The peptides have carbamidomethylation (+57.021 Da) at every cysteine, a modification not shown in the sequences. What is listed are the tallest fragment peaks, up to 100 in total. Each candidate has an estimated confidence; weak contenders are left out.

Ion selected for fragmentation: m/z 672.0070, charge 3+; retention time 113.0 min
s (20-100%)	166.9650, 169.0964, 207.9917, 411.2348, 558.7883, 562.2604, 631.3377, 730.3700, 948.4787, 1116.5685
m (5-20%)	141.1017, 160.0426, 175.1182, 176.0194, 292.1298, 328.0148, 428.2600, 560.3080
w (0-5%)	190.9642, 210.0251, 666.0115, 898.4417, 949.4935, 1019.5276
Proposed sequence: YQQAAPAPAPASMVAVQDAK
Estimated probability: 0.90
Other possibilities: none
Modified residues: none | Calculated monoisotopic mass: 2012.9990 Da | Precursor mass error: +0.1 ppm | Matched intensity: 29% | Bonds covered: 7 of 19 | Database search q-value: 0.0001 | Source protein: OmpA family protein (PP_1128, Q88NS6) | Organism: Pseudomonas putida | Measured neutral mass: 2012.999 Da
Annotation: 560.3080 (y_5+) | 631.3377 (y_6+) | 948.4787 (y_9+) | 1019.5276 (y_10+) | 1116.5685 (y_11+) | 558.7883 (y_11++) | 292.1298 (b_2+) | 562.2604 (b_5+) | 898.4417 (b_9+) | 666.0115 (precursor-H2O+++)

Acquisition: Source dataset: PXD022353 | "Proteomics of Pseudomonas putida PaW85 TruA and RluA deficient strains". This one is from Pseudomonas putida KT2440. Conditions of this sample: strain: PaW85 (KT2440 isogenic); material: whole cells; genotype: truA deletion; medium: M9 glucose + casamino acids; time: mid-log phase. Digest: trypsin. Spectra from LTQ Orbitrap XL.